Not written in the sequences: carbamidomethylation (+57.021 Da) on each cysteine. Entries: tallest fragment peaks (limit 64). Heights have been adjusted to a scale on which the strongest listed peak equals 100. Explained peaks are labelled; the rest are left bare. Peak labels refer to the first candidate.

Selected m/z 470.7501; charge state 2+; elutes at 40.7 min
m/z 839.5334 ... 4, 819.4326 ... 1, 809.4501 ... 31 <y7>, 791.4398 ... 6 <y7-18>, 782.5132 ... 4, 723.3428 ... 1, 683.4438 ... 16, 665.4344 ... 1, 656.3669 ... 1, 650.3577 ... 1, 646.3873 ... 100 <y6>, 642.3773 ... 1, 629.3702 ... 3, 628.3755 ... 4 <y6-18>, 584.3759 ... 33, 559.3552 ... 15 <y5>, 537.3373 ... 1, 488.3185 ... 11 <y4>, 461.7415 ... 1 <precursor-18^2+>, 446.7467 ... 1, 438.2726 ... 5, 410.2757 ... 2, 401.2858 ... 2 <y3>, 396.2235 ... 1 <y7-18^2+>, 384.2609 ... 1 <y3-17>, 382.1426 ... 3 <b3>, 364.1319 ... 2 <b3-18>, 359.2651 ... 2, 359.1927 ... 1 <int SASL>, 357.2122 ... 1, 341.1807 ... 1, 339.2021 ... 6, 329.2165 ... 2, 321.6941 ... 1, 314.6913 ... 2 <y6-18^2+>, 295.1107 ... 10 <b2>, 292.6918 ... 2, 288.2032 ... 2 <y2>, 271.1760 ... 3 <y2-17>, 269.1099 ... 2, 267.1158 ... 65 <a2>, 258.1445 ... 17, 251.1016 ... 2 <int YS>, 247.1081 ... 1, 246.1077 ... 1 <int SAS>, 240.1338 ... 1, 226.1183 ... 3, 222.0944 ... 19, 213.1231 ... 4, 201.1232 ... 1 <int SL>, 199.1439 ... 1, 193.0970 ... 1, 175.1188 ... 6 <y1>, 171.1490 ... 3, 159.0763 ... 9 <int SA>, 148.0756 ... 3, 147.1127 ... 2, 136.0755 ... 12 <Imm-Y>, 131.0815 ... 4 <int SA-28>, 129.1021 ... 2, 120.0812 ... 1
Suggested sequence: MYSASLLR [99%]
PTMs: none
Precursor mass error: +0.9 ppm
Intensity explained: 66%
Cleavages seen: 7 of 7

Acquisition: Taxonomy: Homo sapiens. The peptide ions were fragmented by HCD.